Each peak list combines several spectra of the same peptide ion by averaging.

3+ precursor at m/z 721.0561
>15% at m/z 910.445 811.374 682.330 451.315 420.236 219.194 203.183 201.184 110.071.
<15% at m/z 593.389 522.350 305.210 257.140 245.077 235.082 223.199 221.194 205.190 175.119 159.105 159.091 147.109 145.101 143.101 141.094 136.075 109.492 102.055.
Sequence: [+304.2054]-DFDEVLFNHFAAK[+304.2054]
Confidence: 0.99
Alternatives: none
Molecular formula: C87[13C]14H149N23[15N]2O27; Calculated mass: 2160.1465 Da; Intensity explained: 54%; Order not fixed by the main ion series: F2-D3, L6-F10
Annotation:
E immonium 102.055
H immonium 110.071
internal-DE 245.077
cleaved tag 305.210
b(1) 420.236
y(1) 451.315
y(2) 522.350
y(3) 593.389
b(3) 682.330
b(4) 811.374
b(5) 910.445

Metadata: Sample source (organism): Arabidopsis thaliana. Fragmented by HCD.